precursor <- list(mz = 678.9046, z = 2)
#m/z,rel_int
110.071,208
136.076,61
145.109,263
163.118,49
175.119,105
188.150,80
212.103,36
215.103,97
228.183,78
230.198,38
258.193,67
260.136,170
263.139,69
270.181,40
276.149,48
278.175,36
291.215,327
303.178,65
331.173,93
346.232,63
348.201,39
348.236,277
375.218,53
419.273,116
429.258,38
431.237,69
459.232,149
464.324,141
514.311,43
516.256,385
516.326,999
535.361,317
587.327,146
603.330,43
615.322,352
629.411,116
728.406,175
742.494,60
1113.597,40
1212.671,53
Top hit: [+144.1021]-DAQGVLIPAGK[+144.1021]
P(correct): 0.99
Mods: an iTRAQ 4-plex tag on the N-terminus and an iTRAQ 4-plex tag on K11; Calculated mass: 1355.8016 Da; Precursor mass error: -5.1 ppm; Cleavages seen: 10 of 10; Precursor neutral mass: 1355.795 Da
Ion assignments:
145.109 → tag ion
260.136 → b1
270.181 → int. GVL
291.215 → y1
303.178 → a2
331.173 → b2
348.236 → y2
419.273 → y3
431.237 → a3
459.232 → b3
516.256 → b4
516.326 → y4
587.327 → a5
615.322 → b5
629.411 → y5
728.406 → b6
742.494 → y6

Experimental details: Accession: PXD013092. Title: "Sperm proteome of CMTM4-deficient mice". Organism(s): Mus musculus. Conditions of this sample: material: sperm; itraq mix: Cmtm4 knockout and wild type. Peptides were produced with trypsin as the protease. Instrument: Q Exactive.